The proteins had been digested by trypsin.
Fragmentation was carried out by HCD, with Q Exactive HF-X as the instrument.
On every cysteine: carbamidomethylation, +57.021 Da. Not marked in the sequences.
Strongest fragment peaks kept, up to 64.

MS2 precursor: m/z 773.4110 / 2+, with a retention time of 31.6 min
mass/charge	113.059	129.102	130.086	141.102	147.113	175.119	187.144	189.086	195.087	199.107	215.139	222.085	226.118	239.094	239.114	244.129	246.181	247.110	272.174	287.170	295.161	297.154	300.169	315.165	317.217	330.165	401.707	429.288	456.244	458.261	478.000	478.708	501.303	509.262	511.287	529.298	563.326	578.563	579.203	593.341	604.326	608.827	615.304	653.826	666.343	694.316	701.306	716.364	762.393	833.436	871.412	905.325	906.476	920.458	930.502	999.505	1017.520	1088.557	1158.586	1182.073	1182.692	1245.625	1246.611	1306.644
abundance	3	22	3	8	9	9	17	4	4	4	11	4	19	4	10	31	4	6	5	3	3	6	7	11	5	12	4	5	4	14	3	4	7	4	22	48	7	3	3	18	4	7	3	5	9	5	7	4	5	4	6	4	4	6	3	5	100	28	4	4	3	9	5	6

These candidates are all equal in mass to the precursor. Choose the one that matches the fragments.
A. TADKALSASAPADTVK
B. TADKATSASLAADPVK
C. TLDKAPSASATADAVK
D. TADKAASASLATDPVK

The answer is C. In terms of matched b and y ions, the counts are 2 for A, 7 for B, 16 for C and 5 for D.

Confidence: 99%
Identified fragments: 1017.52: y11 | 529.30: b5 | 244.13: internal-DK | 1088.56: y12 | 511.29: b5-18 | 129.10: y1-18 | 187.14: a2 | 458.26: b4 | 330.17: b3 | 215.14: b2 | 315.17: internal-DKA | 666.34: y14^2 | 147.11: y1 | 501.30: a5 | 608.83: y13^2 | 317.22: y3 | 762.39: y8 | 999.51: y11-18 | 246.18: y2 | 604.33: y6 | 833.44: y9 | 509.26: y11^2 | 615.30: b13^2 | 130.09: y1-17